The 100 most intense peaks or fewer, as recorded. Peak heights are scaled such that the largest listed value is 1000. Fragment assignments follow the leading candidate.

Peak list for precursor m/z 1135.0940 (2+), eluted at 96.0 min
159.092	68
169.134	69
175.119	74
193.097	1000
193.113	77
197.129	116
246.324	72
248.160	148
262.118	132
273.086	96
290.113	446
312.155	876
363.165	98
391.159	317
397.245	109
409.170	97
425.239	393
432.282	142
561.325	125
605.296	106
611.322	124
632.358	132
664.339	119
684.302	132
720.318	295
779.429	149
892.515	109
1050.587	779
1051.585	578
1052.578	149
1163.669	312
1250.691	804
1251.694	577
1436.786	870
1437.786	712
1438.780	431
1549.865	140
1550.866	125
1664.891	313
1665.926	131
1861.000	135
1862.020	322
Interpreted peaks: 159.092 = immonium W, 169.134 = internal PV-CO, 193.097 = a1, 197.129 = internal PV, 248.160 = y2, 290.113 = b2-H2O, 312.155 = internal PVD, 391.159 = b3-H2O, 409.170 = b3, 425.239 = internal PVDI, 432.282 = y4, 561.325 = y5, 605.296 = b5, 611.322 = internal PVDIW, 632.358 = y6, 720.318 = b6, 779.429 = y7, 892.515 = y8, 1050.587 = y10, 1051.585 = y10 M+1, 1163.669 = y11, 1250.691 = y12, 1251.694 = y12 M+1, 1436.786 = y13, 1437.786 = y13 M+1, 1438.780 = y13 M+2, 1549.865 = y14, 1550.866 = y14 M+1, 1664.891 = y15, 1861.000 = y17
Candidates, best first:
1) (cam)-YSTPVDIWSIGTIFAELATK: fair
Precursor neutral mass: 2268.173 Da

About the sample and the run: This sample is of Homo sapiens origin. The digestion used trypsin. The peptide ions were fragmented by HCD; the mass spectrometer was Q Exactive HF.